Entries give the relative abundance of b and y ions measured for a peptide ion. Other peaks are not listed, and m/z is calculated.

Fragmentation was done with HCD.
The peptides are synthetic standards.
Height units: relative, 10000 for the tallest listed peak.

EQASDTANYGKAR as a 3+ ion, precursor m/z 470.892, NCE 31
(175.119 1190) = y1;
(246.156 2024) = y2;
(258.108 1666) = b2;
(297.672 952) = y5++;
(329.146 238) = b3;
(354.693 1666) = y6++;
(374.251 833) = y3;
(390.212 3096) = y7++;
(431.272 5952) = y4;
(440.735 6787) = y8++;
(498.249 6309) = y9++;
(541.765 10000) = y10++;
(577.283 8931) = y11++;
(594.336 6069) = y5;
(708.379 7383) = y6;
(779.416 4880) = y7;
(880.464 2380) = y8;
(995.490 1190) = y9

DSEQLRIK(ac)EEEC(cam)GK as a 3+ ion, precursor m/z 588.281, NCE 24
(203.066 1801) = b2;
(204.134 200) = y2;
(332.109 600) = b3;
(364.165 400) = y3;
(365.180 800) = b6++;
(460.167 700) = b4;
(461.203 600) = y7++;
(493.208 500) = y4;
(506.775 800) = b8++;
(517.745 700) = y8++;
(571.296 200) = b9++;
(573.251 500) = b5;
(595.795 6499) = y9++;
(622.250 800) = y5;
(652.337 8101) = y10++;
(716.367 10000) = y11++;
(729.353 800) = b6;
(751.293 2400) = y6;
(780.888 10000) = y12++;
(824.404 800) = y13++;
(842.437 500) = b7;
(921.398 1100) = y7;
(1034.482 900) = y8

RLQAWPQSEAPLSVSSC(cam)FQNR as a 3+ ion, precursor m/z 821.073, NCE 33
(175.119 1899) = y1;
(289.162 800) = y2;
(417.220 600) = y3;
(469.288 1100) = b4;
(484.259 500) = b8++;
(564.289 1100) = y4;
(584.299 700) = b10++;
(647.814 700) = y11++;
(655.367 10000) = b5;
(724.320 1300) = y5;
(811.352 2900) = y6;
(880.479 1700) = b7;
(898.384 7700) = y7;
(967.511 800) = b8;
(997.452 2700) = y8;
(1084.484 5698) = y9;
(1096.553 4299) = b9;
(1167.591 5898) = b10;
(1197.568 1801) = y10;
(1294.621 5400) = y11;
(1365.658 800) = y12

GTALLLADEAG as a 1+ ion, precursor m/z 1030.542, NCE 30
(159.076 300) = b2;
(230.114 2300) = b3;
(343.198 9702) = b4;
(391.146 500) = y4;
(456.282 10000) = b5;
(462.183 500) = y5;
(569.366 2400) = b6;
(575.267 1100) = y6;
(640.403 1500) = b7;
(755.430 900) = b8

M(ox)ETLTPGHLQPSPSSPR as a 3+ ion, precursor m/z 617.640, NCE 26
(277.085 3701) = b2;
(364.190 500) = y7++;
(378.133 1700) = b3;
(442.203 300) = b8++;
(491.217 300) = b4;
(498.745 500) = b9++;
(543.289 1300) = y5;
(553.291 500) = y10++;
(562.774 1400) = b10++;
(592.265 600) = b5;
(630.321 10000) = y6;
(680.852 6802) = y13++;
(727.373 5601) = y7;
(737.394 3701) = y14++;
(787.918 9600) = y15++;
(852.439 1600) = y16++;
(855.432 1000) = y8;
(968.516 700) = y9;
(1124.541 200) = b10

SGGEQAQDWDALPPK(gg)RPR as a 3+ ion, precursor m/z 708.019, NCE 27
(145.061 500) = b2;
(202.082 900) = b3;
(331.125 1300) = b4;
(432.762 2500) = y6++;
(459.183 800) = b5;
(489.304 300) = y7++;
(524.822 1600) = y8++;
(530.221 400) = b6;
(582.336 800) = y9++;
(675.375 3201) = y10++;
(732.889 3899) = y11++;
(796.918 5801) = y12++;
(832.437 10000) = y13++;
(864.516 300) = y6;
(896.466 4600) = y14++;
(960.987 800) = y15++;
(989.498 1400) = y16++